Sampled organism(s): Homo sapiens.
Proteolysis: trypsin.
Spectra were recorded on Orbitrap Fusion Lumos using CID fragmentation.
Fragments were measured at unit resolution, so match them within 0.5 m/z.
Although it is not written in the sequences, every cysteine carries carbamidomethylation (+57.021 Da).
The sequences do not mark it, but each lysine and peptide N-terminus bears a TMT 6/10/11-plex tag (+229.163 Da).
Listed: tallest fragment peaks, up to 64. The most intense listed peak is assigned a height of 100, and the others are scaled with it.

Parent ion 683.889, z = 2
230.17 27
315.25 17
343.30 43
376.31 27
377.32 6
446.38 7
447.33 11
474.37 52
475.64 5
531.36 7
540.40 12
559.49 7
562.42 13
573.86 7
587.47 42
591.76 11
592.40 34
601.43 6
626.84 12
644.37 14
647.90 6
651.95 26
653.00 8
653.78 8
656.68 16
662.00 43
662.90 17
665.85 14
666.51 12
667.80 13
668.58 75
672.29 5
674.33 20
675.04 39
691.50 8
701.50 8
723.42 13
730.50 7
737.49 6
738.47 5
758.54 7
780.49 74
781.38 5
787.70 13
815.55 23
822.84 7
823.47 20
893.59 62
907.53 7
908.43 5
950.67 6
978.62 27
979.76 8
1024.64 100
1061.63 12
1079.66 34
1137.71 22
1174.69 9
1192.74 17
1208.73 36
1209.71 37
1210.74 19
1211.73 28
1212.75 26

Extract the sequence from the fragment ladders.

In neutral form, the 2+ precursor at m/z 683.889 has a mass of 1365.763 Da.

y ions, from the C-terminus, starting at water plus a proton (19.018):
y? 666.51: +647.49 = a stretch that the mass alone does not identify
y? 723.42: +56.91 = G
y? 780.49: +57.07 = G
y? 893.59: +113.10 = L/I
y? 1024.64: +131.05 = M
MH+ - last y ion: 342.13 = L/I with the terminal +229.16

b ions: N-terminus first, starting mass one proton (1.007):
b1 343.30: +342.29 = L/I with the terminal +229.16
b2 474.37: +131.07 = M
b3 587.47: +113.10 = L/I
b4 644.37: +56.90 = G
b5 701.50: +57.13 = G
b6 758.54: +57.04 = G
b7 815.55: +57.01 = G
b8 978.62: +163.07 = Y
b9 1079.66: +101.04 = T
b10 1192.74: +113.08 = L/I
Gap from the last b ion to MH+ - H2O: 156.02 = R

The peptide in the match is LMLGGGGYTIR, at 1365.764 Da by calculation. The masses do not tell L from I, so that choice is not read from the ladders.

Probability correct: 0.99
Explained peaks: {"a(1)": 315.25, "b(1)": 343.30, "a(2)": 446.38, "y(9)(2+)": 447.33, "b(2)": 474.37, "a(3)": 559.49, "b(3)": 587.47, "y(5)-17": 592.40, "b(4)": 644.37, "y(6)": 666.51, "precursor-18(2+)": 675.04, "b(5)": 701.50, "y(7)": 723.42, "a(6)": 730.50, "b(6)": 758.54, "y(8)": 780.49, "y(8)+i": 781.38, "b(7)": 815.55, "y(9)": 893.59, "a(8)": 950.67, "b(8)": 978.62, "b(8)+i": 979.76, "y(10)": 1024.64, "b(9)-18": 1061.63, "b(9)": 1079.66, "b(10)-18": 1174.69, "b(10)": 1192.74}